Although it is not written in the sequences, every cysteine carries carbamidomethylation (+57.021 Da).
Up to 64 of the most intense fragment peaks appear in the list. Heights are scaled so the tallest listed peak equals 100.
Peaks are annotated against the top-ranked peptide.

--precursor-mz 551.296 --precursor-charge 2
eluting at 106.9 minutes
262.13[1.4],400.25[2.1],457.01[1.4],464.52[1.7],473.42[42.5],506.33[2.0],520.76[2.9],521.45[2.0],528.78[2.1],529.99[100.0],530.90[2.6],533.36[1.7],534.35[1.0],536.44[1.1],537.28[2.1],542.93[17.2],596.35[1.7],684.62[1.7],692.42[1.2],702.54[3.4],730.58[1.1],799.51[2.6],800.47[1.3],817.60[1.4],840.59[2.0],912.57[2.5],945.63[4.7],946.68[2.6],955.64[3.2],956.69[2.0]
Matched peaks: 945.63 -> y7 | 473.42 -> y7++ | 840.59 -> b6 | 955.64 -> b7 +D | 946.68 -> y7 13C | 956.69 -> b7 13C
Sequences that fit:
1) (carb)-IPRWPFDK | 85%
Monoisotopic mass: 1100.5767 Da; Share of listed intensity explained: 26%; Bonds covered: 3 of 7; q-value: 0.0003

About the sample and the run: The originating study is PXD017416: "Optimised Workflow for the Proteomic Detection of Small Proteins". The biological source of the sample is Bacillus subtilis subsp. subtilis str. 168. Recorded for this sample: strain: 168 trp+; material: cells; extract: Lys-C digest; method: LTQ Orbitrap Elite, CID. MS2 fragmentation method: CID. Fragment m/z values are accurate only to about 0.5.